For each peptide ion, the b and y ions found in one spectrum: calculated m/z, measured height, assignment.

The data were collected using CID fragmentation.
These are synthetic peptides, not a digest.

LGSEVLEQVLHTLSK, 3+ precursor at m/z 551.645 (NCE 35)
171.113	4	b2
234.145	1	y2
258.145	1	b3
293.171	1	y5 2+
347.229	1	y3
349.713	1	y6 2+
387.187	2	b4
399.248	1	y7 2+
448.277	2	y4
486.256	2	b5
527.798	6	y9 2+
584.340	32	y10 2+
585.336	6	y5
599.340	1	b6
603.330	1	b11 2+
633.874	31	y11 2+
653.854	1	b12 2+
698.396	18	y12 2+
698.420	18	y6
710.396	1	b13 2+
728.383	1	b7
741.912	89	y13 2+
753.912	1	b14 2+
770.422	100	y14 2+
797.488	1	y7
856.441	1	b8
925.547	1	y8
955.509	1	b9
1054.589	1	y9
1068.594	1	b10
1167.673	1	y10
1306.700	1	b12

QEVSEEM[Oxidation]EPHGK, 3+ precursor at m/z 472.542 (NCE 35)
147.113	1	y1
204.134	3	y2
219.627	2	y4 2+
258.108	2	b2
284.148	1	y5 2+
341.193	3	y3
357.177	1	b3
357.666	9	y6 2+
422.187	17	y7 2+
438.246	6	y4
444.209	1	b4
486.708	10	y8 2+
530.224	100	y9 2+
567.289	3	y5
573.251	1	b5
579.758	24	y10 2+
606.745	1	b10 2+
635.256	5	b11 2+
644.280	3	y11 2+
702.294	1	b6
714.324	2	y6
843.367	1	y7
849.329	1	b7
972.409	1	y8
978.372	1	b8

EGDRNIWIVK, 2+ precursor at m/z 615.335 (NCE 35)
187.071	1	b2
246.181	28	y2
286.625	1	b5 2+
302.098	1	b3
343.167	1	b6 2+
359.265	13	y3
386.739	1	y6 2+
436.206	21	b7 2+
458.199	3	b4
464.790	36	y7 2+
492.749	15	b8 2+
522.303	3	y8 2+
542.283	5	b9 2+
545.345	14	y4
550.814	80	y9 2+
572.242	5	b5
658.429	3	y5
685.326	18	b6
772.472	4	y6
871.406	52	b7
928.573	1	y7
984.490	100	b8
1043.600	1	y8
1083.558	70	b9
1100.621	2	y9

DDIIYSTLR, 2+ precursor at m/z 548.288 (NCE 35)
175.119	2	y1
231.061	8	b2
288.203	6	y2
320.177	1	y5 2+
344.145	42	b3
389.251	7	y3
433.261	8	y7 2+
457.229	60	b4
476.283	28	y4
490.774	1	y8 2+
620.293	21	b5
639.346	100	y5
707.325	5	b6
752.430	64	y6
808.372	3	b7
865.514	10	y7
921.456	3	b8

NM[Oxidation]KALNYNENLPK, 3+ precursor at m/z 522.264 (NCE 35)
147.113	1	y1
179.128	1	y3 2+
195.594	1	b3 2+
231.112	1	b4 2+
236.150	1	y4 2+
244.166	77	y2
262.086	20	b2
287.655	4	b5 2+
300.671	3	y5 2+
344.676	13	b6 2+
357.250	22	y3
357.693	22	y6 2+
390.181	5	b3
426.208	32	b7 2+
439.224	36	y7 2+
461.218	10	b4
471.293	34	y4
496.246	40	y8 2+
547.750	10	b9 2+
552.788	8	y9 2+
574.302	26	b5
588.306	12	y10 2+
600.335	69	y5
604.772	15	b10 2+
661.314	51	b11 2+
688.345	25	b6
709.840	7	b12 2+
714.378	100	y6
725.872	19	y12 2+
851.408	6	b7
877.441	33	y7
965.451	2	b8
991.484	4	y8
1094.494	1	b9
1104.568	1	y9
1175.605	1	y10
1208.536	1	b10
1321.620	1	b11